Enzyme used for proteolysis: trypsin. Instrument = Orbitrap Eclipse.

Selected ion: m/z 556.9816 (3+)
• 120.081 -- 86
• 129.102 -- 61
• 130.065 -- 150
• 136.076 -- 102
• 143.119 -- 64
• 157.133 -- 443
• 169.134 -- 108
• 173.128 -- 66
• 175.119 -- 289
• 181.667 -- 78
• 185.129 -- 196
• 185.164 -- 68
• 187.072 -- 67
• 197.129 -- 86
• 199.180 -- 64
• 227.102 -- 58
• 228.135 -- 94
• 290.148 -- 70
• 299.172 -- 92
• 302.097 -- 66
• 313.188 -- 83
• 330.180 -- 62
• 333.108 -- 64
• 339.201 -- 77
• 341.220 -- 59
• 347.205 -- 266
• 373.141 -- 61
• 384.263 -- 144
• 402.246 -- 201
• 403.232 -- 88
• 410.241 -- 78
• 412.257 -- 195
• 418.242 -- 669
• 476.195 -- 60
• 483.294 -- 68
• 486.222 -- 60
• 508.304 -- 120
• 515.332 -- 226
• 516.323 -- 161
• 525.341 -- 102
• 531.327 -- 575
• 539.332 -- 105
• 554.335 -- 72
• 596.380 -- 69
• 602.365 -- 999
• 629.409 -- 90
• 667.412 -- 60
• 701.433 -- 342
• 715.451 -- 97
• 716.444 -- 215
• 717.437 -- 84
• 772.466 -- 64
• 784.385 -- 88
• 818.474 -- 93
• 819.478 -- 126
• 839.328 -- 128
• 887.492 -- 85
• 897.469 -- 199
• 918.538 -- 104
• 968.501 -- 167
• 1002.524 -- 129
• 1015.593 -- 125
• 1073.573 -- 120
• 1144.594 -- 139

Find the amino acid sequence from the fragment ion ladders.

Charge 3+ and m/z 556.9816 put the neutral mass of the precursor at 1667.923 Da.

Beginning at water plus a proton (19.018), read the y ions from the C-terminus:
y1 175.119: +156.101 = R
y3 347.205: +172.086 = a gap, perhaps A + T
y4 418.242: +71.037 = A
y5 531.327: +113.085 = L/I
y6 602.365: +71.038 = A
y7 701.433: +99.068 = V
y8 772.466: +71.033 = A
y9 887.492: +115.026 = D
y10 1002.524: +115.032 = D
y12 1144.594: +142.070 = perhaps A + A
From the final y ion to the whole peptide (MH+): 524.34 = a gap (residues unknown)

b ladder as read from the N-terminus, with a proton (1.007) as the base:
b2 185.129: +184.122 = a gap, perhaps A + L/I
b ion 313.188: +128.059 = a gap, perhaps Q, or A + G
b ion 412.257: +99.069 = V
b ion 525.341: +113.084 = L/I
b ion 596.380: +71.039 = A
b ion 667.412: +71.032 = A
b ion 897.469: +230.057 = perhaps D + D
b ion 968.501: +71.032 = A

So far the sequence reads {184.122}{128.059}VLAADDAVALA{172.086}R, with masses in place of the unread parts. Each L may be isoleucine.

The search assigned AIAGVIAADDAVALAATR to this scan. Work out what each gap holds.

Gap 184.122 -> AI (184.121)
Gap 128.059 -> AG (128.059)
Gap 172.086 -> AT (172.085)
Its calculated mass is 1667.921 Da, and the precursor gives 1667.923.

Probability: 99%
Matched peaks:
y(6)	602.365
y(4)	418.242
y(5)	531.327
a(2)	157.133
y(7)	701.433
y(1)	175.119
y(3)	347.205
b(10)	897.469
b(2)	185.129
b(5)	412.257
b(11)	968.501
a(5)	384.263
y(12)	1144.594
y(10)	1002.524
b(6)	525.341
AGV internal	228.135
y(9)	887.492
b(4)	313.188
b(7)	596.380
AD internal	187.072
ADD internal	302.097
y(8)	772.466
y(3)-NH3	330.180
b(8)	667.412
IAGV internal	341.220